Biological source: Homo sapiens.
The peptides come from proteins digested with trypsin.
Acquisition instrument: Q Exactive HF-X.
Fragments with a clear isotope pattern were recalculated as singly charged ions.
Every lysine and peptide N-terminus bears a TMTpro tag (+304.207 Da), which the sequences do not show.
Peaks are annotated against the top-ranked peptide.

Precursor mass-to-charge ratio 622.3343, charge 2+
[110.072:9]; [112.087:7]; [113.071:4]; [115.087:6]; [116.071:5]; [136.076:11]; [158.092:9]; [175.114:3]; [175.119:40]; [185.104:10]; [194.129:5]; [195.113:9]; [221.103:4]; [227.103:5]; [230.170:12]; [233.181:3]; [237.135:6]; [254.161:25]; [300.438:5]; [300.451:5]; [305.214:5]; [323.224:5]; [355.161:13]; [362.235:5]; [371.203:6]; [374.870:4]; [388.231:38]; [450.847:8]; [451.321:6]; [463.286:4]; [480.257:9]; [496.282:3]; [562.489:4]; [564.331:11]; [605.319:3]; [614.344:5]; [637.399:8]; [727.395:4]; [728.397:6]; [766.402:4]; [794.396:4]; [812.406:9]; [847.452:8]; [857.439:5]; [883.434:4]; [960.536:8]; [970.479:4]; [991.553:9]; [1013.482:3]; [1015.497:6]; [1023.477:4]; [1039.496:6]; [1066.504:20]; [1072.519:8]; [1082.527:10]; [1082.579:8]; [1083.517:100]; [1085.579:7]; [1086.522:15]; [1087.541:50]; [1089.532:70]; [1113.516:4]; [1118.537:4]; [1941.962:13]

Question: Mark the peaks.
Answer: 175.119 y1 +R; 388.231 y4 +GGV; 362.235 b1 +G; 463.286 b2 +T; 564.331 b3 +T; 727.395 b4 +Y; 970.479 b7 +EGG; 158.092 y1-NH3; 371.203 y4-NH3; 112.087 Imm-R-NH3; 136.076 Imm-Y; 305.214 whole tag

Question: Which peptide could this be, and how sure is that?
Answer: GTTYEGGVR
P(correct): 99%

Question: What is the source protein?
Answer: Arylsulfatase A (ARSA, P15289), residues 303 to 311.

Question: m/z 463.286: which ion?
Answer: Ion b2 is the peak at m/z 463.286: the first 2 residues (GT), charge 1+.